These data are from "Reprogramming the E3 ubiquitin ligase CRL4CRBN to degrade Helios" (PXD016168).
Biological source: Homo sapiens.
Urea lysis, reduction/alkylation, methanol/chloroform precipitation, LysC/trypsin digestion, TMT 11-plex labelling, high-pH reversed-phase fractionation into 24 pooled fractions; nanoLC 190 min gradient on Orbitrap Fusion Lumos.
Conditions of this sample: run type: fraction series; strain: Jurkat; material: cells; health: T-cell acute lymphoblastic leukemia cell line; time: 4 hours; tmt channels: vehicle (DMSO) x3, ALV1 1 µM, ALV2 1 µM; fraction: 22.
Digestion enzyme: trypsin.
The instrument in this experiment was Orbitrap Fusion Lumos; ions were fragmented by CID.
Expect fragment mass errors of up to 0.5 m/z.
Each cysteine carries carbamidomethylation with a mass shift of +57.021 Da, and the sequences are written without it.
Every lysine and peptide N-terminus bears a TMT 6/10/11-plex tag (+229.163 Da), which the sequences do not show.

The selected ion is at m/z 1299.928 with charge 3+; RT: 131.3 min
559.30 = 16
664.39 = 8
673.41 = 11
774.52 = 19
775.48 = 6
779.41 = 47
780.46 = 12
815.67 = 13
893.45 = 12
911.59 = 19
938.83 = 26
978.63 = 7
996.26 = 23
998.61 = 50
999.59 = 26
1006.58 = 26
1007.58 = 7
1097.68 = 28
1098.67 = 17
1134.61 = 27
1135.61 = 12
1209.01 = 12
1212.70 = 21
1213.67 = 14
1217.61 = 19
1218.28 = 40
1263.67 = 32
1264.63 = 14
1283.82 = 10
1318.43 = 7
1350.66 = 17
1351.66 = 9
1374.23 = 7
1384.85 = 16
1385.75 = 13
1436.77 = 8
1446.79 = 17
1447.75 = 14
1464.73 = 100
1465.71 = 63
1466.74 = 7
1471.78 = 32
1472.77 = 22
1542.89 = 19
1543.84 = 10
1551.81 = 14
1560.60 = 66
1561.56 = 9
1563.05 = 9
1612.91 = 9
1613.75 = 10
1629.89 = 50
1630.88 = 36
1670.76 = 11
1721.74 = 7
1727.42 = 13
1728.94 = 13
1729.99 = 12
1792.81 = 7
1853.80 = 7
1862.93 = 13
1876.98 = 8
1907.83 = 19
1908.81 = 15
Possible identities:
- SMSEDGGLQESNPCADDFVSASTADVSHTNLGTIR (firm, 99%)
Mods: only the fixed ones
Molecular formula: C156[13C]4H254N45[15N]O63S2
Explained intensity: 87%
Cleavages seen: 25 of 34
From protein: Late secretory pathway protein AVL9 homolog (AVL9, Q8NBF6)
Organism: Homo sapiens
Neutral mass: 3896.762 Da
Interpreted peaks: y5 at 559.30; b4 at 664.39; y6 at 673.41; y7 at 774.52; y7 isotope at 775.48; b5 at 779.41; b5 isotope at 780.46; y16^2+ at 815.67; b7 at 893.45; y8 at 911.59; y18^2+ at 938.83; a8 at 978.63; y19^2+ at 996.26; y9 at 998.61; y9 isotope at 999.59; b8 at 1006.58; b8 isotope at 1007.58; y10 at 1097.68; y10 isotope at 1098.67; b9 at 1134.61; b9 isotope at 1135.61; y11 at 1212.70; y11 isotope at 1213.67; y23^2+ at 1217.61; b10 at 1263.67; b10 isotope at 1264.63; y12 at 1283.82; y25^2+ at 1318.43; b11 at 1350.66; b11 isotope at 1351.66; y13 at 1384.85; y13 isotope at 1385.75; y27^2+ or b12-H2O at 1446.79; b12 at 1464.73; b12 isotope at 1465.71; y14 at 1471.78; y14 isotope at 1472.77; y15 at 1542.89; y15 isotope at 1543.84; y30^2+ at 1560.60; b28^2+ at 1563.05; y16-NH3 at 1612.91; y16-NH3 isotope at 1613.75; y16 at 1629.89; y16 isotope at 1630.88; b14 at 1721.74; y17 at 1728.94; y17 isotope at 1729.99; b15 at 1792.81; b16 at 1907.83; b16 isotope at 1908.81